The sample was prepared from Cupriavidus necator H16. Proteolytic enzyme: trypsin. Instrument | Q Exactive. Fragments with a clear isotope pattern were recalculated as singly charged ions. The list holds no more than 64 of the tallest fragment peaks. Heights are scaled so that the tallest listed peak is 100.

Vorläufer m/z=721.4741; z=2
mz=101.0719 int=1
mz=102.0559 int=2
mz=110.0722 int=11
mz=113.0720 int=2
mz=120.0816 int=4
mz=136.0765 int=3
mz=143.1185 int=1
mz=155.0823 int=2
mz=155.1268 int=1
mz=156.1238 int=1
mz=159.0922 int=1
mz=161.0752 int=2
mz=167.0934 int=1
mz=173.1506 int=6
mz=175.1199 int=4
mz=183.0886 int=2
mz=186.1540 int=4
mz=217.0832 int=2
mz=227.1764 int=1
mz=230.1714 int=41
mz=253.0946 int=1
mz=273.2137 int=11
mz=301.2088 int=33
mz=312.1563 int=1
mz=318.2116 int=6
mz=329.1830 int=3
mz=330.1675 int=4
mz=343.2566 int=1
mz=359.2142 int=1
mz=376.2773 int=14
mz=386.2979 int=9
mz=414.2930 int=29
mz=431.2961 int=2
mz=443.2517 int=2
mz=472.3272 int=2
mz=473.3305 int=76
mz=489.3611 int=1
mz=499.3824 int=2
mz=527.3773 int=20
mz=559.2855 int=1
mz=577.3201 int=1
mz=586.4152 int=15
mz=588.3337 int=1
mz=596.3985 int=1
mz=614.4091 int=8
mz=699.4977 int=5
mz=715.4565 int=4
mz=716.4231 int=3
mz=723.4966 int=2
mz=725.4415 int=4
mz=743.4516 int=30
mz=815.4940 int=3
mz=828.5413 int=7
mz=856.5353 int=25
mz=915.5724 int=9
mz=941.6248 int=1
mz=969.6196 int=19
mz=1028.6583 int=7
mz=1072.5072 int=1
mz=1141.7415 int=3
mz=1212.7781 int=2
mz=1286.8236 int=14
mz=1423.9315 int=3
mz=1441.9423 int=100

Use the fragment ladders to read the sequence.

Taking the precursor at m/z 721.4741 with its charge of 2+, we get a neutral mass of 1440.934 Da.

y ladder, starting at 19.018 for water plus a proton, read from the C-terminus:
y1 376.2773: +357.2595 = K(+229.16)
y2 473.3305: +97.0532 = P
y3 586.4152: +113.0847 = L/I
y4 699.4977: +113.0825 = L/I
y5 828.5413: +129.0436 = E
y6 915.5724: +87.0311 = S
y7 1028.6583: +113.0859 = L/I
y8 1141.7415: +113.0832 = L/I
Gap from the last y ion to MH+: 300.20 = A with the terminal +229.16

We read the b series from the N-terminus, starting from a proton (1.007):
b1 301.2088: +300.2015 = A with the terminal +229.16
b2 414.2930: +113.0842 = L/I
b3 527.3773: +113.0843 = L/I
b4 614.4091: +87.0318 = S
b5 743.4516: +129.0425 = E
b6 856.5353: +113.0837 = L/I
b7 969.6196: +113.0843 = L/I
How far from the last b ion to MH+ minus water? 454.31 = a gap that could be K(+229.16) + P

The assignment is (+229.16)-AILSEILPK(+229.16), and calculation gives its mass as 1440.932 Da. The masses do not tell L from I, so that choice is not read from the ladders.

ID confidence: 0.99
Fragment annotation: 376.2773 y1 | 473.3305 y2 | 586.4152 y3 | 699.4977 y4 | 828.5413 y5 | 915.5724 y6 | 1028.6583 y7 | 1141.7415 y8 | 301.2088 b1 | 414.2930 b2 | 527.3773 b3 | 614.4091 b4 | 743.4516 b5 | 856.5353 b6 | 969.6196 b7 | 596.3985 b4-H2O | 725.4415 b5-H2O | 273.2137 a1 | 386.2979 a2 | 499.3824 a3 | 715.4565 a5 | 941.6248 a7 | 1441.9423 p | 217.0832 int. SE | 227.1764 int. IL | 312.1563 int. LSE-H2O | 330.1675 int. LSE | 443.2517 int. ILSE | 102.0559 immonium E | 230.1714 whole tag